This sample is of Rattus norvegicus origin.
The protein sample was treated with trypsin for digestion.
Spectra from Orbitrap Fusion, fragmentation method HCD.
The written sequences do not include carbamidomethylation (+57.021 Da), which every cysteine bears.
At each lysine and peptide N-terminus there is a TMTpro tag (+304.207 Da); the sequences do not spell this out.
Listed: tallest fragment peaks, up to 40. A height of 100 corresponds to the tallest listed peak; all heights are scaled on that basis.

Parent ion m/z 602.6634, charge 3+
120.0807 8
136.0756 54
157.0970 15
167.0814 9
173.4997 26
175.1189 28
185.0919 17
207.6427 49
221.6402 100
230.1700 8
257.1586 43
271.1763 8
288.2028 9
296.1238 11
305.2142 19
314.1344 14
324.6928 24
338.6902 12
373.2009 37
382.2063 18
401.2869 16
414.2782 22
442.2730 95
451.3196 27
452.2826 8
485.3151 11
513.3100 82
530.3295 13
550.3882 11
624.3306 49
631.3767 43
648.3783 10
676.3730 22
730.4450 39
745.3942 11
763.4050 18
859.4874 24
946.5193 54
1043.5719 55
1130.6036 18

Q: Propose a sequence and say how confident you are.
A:
1) HAYSPSEVTEILR - very strong

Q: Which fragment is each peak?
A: b1^2 at 221.6402; b1 at 442.2730; b2 at 513.3100; y9 at 1043.5719; imm(Y) at 136.0756; y8 at 946.5193; b2^2 at 257.1586; y5 at 631.3767; y6 at 730.4450; b4-18^2 at 373.2009; y1 at 175.1189; y7 at 859.4874; b3 at 676.3730; a1 at 414.2782; cleaved tag at 305.2142; b4 at 763.4050; y10 at 1130.6036; b4^2 at 382.2063; internal-SP at 185.0919; y3 at 401.2869; internal-SP-28 at 157.0970; internal-PSE at 314.1344; y4 at 530.3295; b3^2 at 338.6902; b4-18 at 745.3942; a2 at 485.3151; internal-PSE-18 at 296.1238; a3 at 648.3783; internal-SP-18 at 167.0814; y2 at 288.2028; y2-17 at 271.1763

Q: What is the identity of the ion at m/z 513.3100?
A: m/z: 513.3100 | Ion: b2 | Description: the first 2 residues (HA), charge 1+

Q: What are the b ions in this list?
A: b1, b2, b3 and b4.

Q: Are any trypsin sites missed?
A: Count: 0.

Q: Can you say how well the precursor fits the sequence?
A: The m/z calculates to 602.6621, so the error is +2.2 ppm.